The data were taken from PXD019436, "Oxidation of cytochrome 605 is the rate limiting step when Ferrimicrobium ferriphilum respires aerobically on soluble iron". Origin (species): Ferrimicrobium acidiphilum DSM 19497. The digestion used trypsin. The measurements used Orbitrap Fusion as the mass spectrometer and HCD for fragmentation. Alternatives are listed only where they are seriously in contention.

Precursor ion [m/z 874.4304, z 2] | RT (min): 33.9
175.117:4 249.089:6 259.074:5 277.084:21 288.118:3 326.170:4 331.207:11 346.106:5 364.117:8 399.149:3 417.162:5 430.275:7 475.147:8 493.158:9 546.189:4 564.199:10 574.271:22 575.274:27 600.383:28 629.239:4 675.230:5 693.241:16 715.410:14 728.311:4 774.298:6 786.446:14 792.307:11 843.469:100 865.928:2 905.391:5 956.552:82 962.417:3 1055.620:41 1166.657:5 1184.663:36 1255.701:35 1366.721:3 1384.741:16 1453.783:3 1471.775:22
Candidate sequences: {"M(ox)Q(deam)SEAEVLGADGIVGVR": "confident"}
PTMs: oxidation on M1 and deamidation on Q2; Molecular formula: C72H122N20O28S; Monoisotopic mass: 1746.8458 Da; Backbone bonds with an ion: 13 of 16; Taxon: Ferrimicrobium acidiphilum
Matched peaks:
175.117 4 y1
249.089 6 a2
259.074 5 b2-H2O
277.084 21 b2
288.118 3 int(SEA)
326.170 4 ?
331.207 11 y3
346.106 5 b3-H2O
364.117 8 b3
399.149 3 ?
417.162 5 int(Q(deam)SEA)
430.275 7 y4
475.147 8 b4-H2O
493.158 9 b4
546.189 4 b5-H2O
564.199 10 b5
574.271 22 ?
575.274 27 ?
600.383 28 y6
629.239 4 b6-CH4SO
675.230 5 b6-H2O
693.241 16 b6
715.410 14 y7
728.311 4 b7-CH4SO
774.298 6 b7-H2O
786.446 14 y8
792.307 11 b7
843.469 100 y9
865.928 2 ?
905.391 5 b8
956.552 82 y10
962.417 3 b9
1055.620 41 y11
1166.657 5 y12-H2O
1184.663 36 y12
1255.701 35 y13
1366.721 3 y14-H2O
1384.741 16 y14
1453.783 3 ?
1471.775 22 y15